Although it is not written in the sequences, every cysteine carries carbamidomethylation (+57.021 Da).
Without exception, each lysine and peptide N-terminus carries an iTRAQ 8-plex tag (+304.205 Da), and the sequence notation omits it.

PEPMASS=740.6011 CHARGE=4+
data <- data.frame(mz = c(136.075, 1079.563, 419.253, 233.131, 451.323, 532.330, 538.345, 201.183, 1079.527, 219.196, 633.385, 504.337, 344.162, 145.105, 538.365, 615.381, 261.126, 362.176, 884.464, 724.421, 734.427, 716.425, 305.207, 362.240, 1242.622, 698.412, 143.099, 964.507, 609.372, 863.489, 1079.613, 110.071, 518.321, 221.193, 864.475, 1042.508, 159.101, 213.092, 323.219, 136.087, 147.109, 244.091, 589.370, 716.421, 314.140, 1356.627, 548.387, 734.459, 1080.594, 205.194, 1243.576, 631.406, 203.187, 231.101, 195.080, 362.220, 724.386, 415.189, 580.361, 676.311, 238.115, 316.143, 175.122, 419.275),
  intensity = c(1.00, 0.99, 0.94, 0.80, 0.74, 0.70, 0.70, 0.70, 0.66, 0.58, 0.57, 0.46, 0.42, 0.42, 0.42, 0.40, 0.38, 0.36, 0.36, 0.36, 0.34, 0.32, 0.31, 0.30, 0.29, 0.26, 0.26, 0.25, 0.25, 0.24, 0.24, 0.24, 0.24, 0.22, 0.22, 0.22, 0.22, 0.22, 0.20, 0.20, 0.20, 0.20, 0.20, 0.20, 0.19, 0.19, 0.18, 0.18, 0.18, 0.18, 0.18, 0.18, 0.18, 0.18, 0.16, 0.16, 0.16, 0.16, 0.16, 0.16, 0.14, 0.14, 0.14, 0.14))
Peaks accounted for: y1 at 451.323; y2 at 538.345; y4 at 724.421; y7 at 1042.508; y10 at 1356.627; b1 at 362.240; b2 at 419.253; b3 at 532.330; b4 at 633.385; b5 at 734.427; b6 at 863.489; b7 at 964.507; b8 at 1079.563; b9 at 1242.622; b4-H2O at 615.381; b5-H2O at 716.425; a3 at 504.337; internal QD at 244.091; immonium Y at 136.075
Candidate: GGITTETDYPYTAQDGTCDASK (0.99)
Modifications: only the fixed ones | Matched intensity: 44% | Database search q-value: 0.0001

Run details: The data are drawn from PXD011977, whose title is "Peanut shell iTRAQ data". Species of origin: Arachis hypogaea. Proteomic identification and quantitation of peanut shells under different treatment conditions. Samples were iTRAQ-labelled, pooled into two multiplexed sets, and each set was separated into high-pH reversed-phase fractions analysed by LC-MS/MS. Experimental condition: run type: fraction series; material: shell; extract: high-pH reversed-phase peptide fraction; itraq channels: mixed treatment conditions. The digestion used trypsin. For these measurements the instrument was TripleTOF 5600.